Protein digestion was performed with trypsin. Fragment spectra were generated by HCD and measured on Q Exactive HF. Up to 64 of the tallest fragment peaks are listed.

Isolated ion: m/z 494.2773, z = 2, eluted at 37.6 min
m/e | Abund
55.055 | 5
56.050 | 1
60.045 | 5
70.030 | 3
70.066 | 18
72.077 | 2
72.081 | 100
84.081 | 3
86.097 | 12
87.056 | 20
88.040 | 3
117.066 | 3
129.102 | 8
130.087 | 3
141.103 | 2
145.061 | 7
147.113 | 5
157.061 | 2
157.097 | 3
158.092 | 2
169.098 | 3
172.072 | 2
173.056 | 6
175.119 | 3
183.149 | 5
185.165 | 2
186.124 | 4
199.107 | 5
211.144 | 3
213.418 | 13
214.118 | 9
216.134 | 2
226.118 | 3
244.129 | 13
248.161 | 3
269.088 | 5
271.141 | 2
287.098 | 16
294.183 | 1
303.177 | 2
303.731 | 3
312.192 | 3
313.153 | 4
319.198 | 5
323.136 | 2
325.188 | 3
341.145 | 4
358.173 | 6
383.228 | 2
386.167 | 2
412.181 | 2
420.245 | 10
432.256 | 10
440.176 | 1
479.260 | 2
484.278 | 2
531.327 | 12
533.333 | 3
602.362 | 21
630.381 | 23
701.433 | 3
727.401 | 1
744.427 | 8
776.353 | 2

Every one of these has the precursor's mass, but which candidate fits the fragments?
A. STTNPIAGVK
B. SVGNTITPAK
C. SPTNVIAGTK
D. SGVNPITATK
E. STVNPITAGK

D

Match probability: 99%
Assigned peaks: 60.05 (a1+); 70.07 (imm P); 72.08 (imm V); 84.08 (imm K-NH3); 86.10 (imm L/I); 87.06 (imm N); 117.07 (a2+); 129.10 (y1-H2O+); 130.09 (y1-NH3+); 145.06 (b2+); 147.11 (y1+); 157.10 (internal GV); 183.15 (internal PI-CO); 186.12 (internal VN-CO); 211.14 (internal PI); 214.12 (internal VN); 216.13 (a3+); 226.12 (b3-H2O+); 244.13 (b3+); 248.16 (y2+); 271.14 (internal GVN); 294.18 (internal PIT-H2O); 312.19 (internal PIT); 319.20 (y3+); 325.19 (internal NPI); 341.15 (b4-NH3+); 358.17 (b4+); 383.23 (internal PITA); 420.25 (y4+); 484.28 (internal PITAT); 533.33 (y5+); 630.38 (y6+); 727.40 (y7-NH3+); 744.43 (y7+)
Another precursor seems to contribute: DGNVAVTVGR (2+), giving 173.06 (b2+); 175.12 (y1+); 287.10 (b3+); 386.17 (b4+); 432.26 (y4+); 531.33 (y5+); 602.36 (y6+); 701.43 (y7+)